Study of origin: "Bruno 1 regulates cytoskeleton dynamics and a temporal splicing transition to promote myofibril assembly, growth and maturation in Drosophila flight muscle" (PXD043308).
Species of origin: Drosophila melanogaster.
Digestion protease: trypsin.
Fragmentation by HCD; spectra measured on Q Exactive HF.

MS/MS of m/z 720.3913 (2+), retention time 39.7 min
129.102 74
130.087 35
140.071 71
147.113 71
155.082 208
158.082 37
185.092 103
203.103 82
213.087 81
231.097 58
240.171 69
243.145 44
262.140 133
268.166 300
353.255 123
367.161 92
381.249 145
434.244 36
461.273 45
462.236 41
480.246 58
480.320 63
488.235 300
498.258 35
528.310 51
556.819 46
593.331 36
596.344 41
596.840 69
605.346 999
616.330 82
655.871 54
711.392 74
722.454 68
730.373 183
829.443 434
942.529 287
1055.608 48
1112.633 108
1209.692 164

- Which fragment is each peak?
  129.102 -> y1-H2O, 130.087 -> y1-NH3, 147.113 -> y1, 155.082 -> int PG, 203.103 -> a2, 213.087 -> b2-H2O, 231.097 -> b2, 243.145 -> int NK, 262.140 -> y2, 268.166 -> int PGL, 367.161 -> b4-H2O, 381.249 -> int PGLI, 480.246 -> b5-H2O, 480.320 -> int PGLIV, 488.235 -> y4, 498.258 -> b5, 528.310 -> y9++, 556.819 -> y10++, 593.331 -> b6-H2O, 596.344 -> y11-H2O++, 605.346 -> y11++, 616.330 -> y5, 655.871 -> y12++, 711.392 -> parent-H2O++, 730.373 -> y6, 829.443 -> y7, 942.529 -> y8, 1055.608 -> y9, 1112.633 -> y10, 1209.692 -> y11

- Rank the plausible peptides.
  ETPGLIVNKPEDK
Certainty: near certain
Other candidates: n/a

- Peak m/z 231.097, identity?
  m/z 231.097 is b2: the first 2 residues (ET), charge 1+.

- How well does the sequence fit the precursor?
  A theoretical m/z of 720.3907 puts the error at +0.9 ppm.

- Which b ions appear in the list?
  b2 and b5.

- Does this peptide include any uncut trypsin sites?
  None were missed.